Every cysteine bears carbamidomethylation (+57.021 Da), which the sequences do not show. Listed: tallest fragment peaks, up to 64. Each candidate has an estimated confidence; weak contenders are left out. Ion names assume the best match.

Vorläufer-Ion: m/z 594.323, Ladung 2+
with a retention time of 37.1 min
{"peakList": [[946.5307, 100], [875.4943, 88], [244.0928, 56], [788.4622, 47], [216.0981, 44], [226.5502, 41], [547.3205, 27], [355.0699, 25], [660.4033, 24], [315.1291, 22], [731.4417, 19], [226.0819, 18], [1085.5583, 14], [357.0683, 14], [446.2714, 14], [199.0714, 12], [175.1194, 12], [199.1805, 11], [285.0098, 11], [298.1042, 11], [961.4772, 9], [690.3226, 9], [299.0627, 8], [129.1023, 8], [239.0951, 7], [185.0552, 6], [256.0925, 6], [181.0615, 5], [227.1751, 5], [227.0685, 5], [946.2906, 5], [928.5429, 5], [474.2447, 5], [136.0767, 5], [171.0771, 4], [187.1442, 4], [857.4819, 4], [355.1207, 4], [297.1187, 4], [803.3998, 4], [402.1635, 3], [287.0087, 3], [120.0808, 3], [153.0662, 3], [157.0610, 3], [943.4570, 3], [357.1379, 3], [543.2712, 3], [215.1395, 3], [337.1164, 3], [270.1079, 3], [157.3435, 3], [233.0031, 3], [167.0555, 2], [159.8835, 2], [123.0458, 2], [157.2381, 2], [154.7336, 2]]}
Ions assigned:
- y1, 175.1194
- a2, 199.1805
- y9, 961.4772
- y6, 690.3226
- b2, 227.1751
- y4, 474.2447
- y7, 803.3998
- y9-H2O, 943.4570
Shortlist:
  LLGTLTDGQNR (prob. 0.90)
PTMs: none; Intensity explained: 8%; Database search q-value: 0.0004; Protein match: Peptidase M20 dimerisation domain-containing protein (FOMPIDRAFT_1165018, S8E1F0); Residues: 717-727; Observed mass: 1186.631 Da
Likely interfering peptide: NEASGALTGLTR [z=2] - b2 244.0928, b3 315.1291, b4 402.1635, y4 446.2714, y5 547.3205, y6 660.4033, y7 731.4417, y8 788.4622, y9 875.4943, y10 946.5307

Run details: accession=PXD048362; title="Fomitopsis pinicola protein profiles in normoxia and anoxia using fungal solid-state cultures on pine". The biological material was derived from Fomitopsis pinicola. The proteins underwent trypsin digestion. Acquired on Orbitrap Exploris 480.